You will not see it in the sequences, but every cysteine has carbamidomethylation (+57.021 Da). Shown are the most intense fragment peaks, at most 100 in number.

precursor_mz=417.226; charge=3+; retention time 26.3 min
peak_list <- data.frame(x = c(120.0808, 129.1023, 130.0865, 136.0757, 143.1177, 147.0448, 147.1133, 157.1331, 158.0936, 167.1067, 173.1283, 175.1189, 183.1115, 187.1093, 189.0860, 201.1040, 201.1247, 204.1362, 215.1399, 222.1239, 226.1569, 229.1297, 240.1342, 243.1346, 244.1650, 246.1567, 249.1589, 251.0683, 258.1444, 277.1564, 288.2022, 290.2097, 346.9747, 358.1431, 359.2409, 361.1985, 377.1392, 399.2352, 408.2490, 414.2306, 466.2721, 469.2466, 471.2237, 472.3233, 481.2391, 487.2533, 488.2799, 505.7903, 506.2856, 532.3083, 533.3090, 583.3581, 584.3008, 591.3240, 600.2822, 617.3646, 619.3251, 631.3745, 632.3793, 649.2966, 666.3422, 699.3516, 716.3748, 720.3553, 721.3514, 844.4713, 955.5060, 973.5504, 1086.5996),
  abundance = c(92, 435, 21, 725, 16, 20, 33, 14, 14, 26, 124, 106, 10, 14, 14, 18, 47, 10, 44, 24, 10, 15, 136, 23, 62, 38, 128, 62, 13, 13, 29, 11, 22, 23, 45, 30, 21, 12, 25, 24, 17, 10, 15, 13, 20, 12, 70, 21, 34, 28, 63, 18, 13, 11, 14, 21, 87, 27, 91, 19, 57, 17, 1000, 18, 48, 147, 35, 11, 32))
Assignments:
ion	m/z
y1	175.1189
y2	246.1567
y3	359.2409
y4	488.2799
y5	619.3251
y6	716.3748
y7	844.4713
y9	1086.5996
b2	277.1564
y1-17	158.0936
y2-17	229.1297
y6-17	699.3516
y7-17^2	414.2306
y8-18	955.5060
a2	249.1589
internal LE-28	215.1399
internal KP	226.1569
internal EK-18	240.1342
internal LE	243.1346
internal EK	258.1444
internal PME	358.1431
imm(Y)	136.0757
Interpretation: YLEKPMEIAR
Match confidence: very high, 99%
Matched intensity: 61% | Bond coverage: 9 of 9 | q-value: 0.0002 | Protein: Signal transducer and activator of transcription 3 (STAT3, P40763) | Organism: Homo sapiens | Measured neutral mass: 1248.656 Da

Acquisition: The sample was obtained from Homo sapiens. Recorded for this sample: material: laser-microdissected glomeruli (FFPE kidney biopsy). Protease used: trypsin.